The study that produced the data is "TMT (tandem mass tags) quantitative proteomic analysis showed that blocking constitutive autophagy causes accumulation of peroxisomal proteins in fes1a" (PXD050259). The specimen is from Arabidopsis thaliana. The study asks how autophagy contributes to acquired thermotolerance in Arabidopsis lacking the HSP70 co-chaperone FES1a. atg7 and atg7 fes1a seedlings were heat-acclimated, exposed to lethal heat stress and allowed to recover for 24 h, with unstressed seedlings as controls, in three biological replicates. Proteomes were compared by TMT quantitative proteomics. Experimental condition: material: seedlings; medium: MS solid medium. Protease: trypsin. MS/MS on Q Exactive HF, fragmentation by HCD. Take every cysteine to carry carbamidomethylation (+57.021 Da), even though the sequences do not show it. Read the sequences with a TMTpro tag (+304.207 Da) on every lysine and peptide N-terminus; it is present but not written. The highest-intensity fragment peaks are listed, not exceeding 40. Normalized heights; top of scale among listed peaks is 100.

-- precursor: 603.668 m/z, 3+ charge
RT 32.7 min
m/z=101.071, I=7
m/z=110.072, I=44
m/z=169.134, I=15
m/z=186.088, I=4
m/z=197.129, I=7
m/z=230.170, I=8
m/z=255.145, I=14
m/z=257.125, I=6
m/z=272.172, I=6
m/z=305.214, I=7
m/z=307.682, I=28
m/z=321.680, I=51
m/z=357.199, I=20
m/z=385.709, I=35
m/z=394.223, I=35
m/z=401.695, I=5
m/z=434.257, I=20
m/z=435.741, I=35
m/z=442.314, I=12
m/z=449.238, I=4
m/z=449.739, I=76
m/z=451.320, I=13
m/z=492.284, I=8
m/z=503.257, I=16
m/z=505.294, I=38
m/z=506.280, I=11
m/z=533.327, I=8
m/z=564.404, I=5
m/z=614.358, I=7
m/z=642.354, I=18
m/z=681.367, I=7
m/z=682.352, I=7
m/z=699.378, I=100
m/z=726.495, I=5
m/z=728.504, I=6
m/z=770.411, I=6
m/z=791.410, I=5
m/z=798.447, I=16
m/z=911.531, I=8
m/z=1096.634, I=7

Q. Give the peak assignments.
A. 272.172: y2 +PR | 503.257: y5 +GSS | 699.378: y7 +PV | 798.447: y8 +V | 911.531: y9 +L | 434.257: b1 +E | 505.294: b2 +A | 642.354: b3 +H | 321.680: b3²⁺ | 357.199: b4²⁺ +A | 770.411: b5 +G | 385.709: b5²⁺ | 449.739: b6²⁺ +Q | 506.280: b7²⁺ +L | 255.145: y2-NH3 | 681.367: y7-H2O | 682.352: y7-NH3 | 614.358: a3 | 169.134: int. VP-CO | 186.088: int. GQ | 197.129: int. VP | 257.125: int. AGQ | 101.071: imm(Q) | 110.072: imm(H) | 305.214: intact tag

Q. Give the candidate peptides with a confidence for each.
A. EAHAGQLVPVGSSPR (firm)